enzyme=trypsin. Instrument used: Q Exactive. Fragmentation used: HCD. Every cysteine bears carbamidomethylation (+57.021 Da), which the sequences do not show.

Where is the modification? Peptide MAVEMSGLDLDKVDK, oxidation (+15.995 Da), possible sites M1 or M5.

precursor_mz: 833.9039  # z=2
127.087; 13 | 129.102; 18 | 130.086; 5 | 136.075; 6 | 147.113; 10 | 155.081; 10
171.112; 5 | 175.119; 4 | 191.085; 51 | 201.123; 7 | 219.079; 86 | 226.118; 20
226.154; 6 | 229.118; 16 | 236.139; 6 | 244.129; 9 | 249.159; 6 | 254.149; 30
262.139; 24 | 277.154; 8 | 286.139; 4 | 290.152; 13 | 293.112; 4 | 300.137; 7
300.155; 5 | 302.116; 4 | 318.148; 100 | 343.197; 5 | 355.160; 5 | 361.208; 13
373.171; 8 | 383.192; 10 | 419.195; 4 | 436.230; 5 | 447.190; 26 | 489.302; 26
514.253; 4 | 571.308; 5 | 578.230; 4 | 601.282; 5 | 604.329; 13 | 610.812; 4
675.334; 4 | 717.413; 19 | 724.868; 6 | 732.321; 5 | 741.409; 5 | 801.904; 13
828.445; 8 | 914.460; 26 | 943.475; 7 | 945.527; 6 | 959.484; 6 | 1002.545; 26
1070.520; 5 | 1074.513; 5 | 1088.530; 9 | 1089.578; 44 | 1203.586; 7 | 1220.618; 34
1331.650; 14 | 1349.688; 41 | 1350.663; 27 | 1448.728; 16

The fragment evidence, b2 at 219.079, b3 at 318.148 and y11 at 1220.618, agrees with M1 but not with M5. M1 is the site: M[Oxidation]AVEMSGLDLDKVDK.

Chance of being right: 99%
Peak identities:
y1-H2O	129.102
y1-NH3	130.086
y1	147.113
b2-CH4SO	155.081
AV internal	171.112
a2	191.085
VE-CO internal	201.123
b2	219.079
VE internal	229.118
y2-H2O	244.129
b3-CH4SO	254.149
y2	262.139
GLD internal	286.139
a3	290.152
b3-H2O	300.137
AVE internal	300.155
b3	318.148
y3-H2O	343.197
y3	361.208
SGLD internal	373.171
b4-CH4SO	383.192
a4	419.195
b4	447.190
y4	489.302
b5	578.230
y5	604.329
y11++	610.812
y12++	675.334
y6	717.413
y13++	724.868
precursor-CH4SO++	801.904
y8	945.527
y9	1002.545
y10	1089.578
y11-NH3	1203.586
y11	1220.618
y12-H2O	1331.650
y13	1448.728